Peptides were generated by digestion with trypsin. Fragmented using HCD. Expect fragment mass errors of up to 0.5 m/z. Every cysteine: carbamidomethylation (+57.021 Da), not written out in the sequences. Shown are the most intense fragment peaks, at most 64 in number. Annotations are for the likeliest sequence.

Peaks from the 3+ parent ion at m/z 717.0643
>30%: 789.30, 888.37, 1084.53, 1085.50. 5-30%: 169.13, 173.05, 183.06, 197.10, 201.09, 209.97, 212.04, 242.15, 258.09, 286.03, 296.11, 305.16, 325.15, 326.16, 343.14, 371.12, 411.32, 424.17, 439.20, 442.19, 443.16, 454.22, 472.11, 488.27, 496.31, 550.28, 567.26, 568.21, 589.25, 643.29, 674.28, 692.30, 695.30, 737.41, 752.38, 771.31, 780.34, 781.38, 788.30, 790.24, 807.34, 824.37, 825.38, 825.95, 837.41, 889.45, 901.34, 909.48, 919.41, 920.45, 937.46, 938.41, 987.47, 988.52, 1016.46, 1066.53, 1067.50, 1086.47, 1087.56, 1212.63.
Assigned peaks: 305.16 (y3); 442.19 (y4); 589.25 (y5); 789.30 (y7); 888.37 (y8); 987.47 (y9); 1084.53 (y10); 1212.63 (y11); 825.95 (y15²⁺); 201.09 (b2); 258.09 (b3); 371.12 (b4); 824.37 (b8); 937.46 (b9); 424.17 (y4-H2O); 771.31 (y7-H2O); 1066.53 (y10-H2O); 183.06 (b2-H2O); 692.30 (b7-H2O); 807.34 (b8-NH3); 919.41 (b9-H2O); 173.05 (a2); 343.14 (a4); 909.48 (a9); 443.16 (y4 iso1); 790.24 (y7 iso1); 825.38 (b8 iso1); 889.45 (y8 iso1); 938.41 (b9 iso1); 988.52 (y9 iso1); 1085.50 (y10 iso1)
Likeliest peptide: EAGLKPNNLKPVVAEFHGTK (0.99)
Modifications: none | Chemical formula: C97H157N27O28 | Precursor mass error: +0.9 ppm | Explained intensity: 59% | Backbone bonds with an ion: 13 of 19 | Measured neutral mass: 2148.171 Da | Peptide ends: one end was not made by the enzyme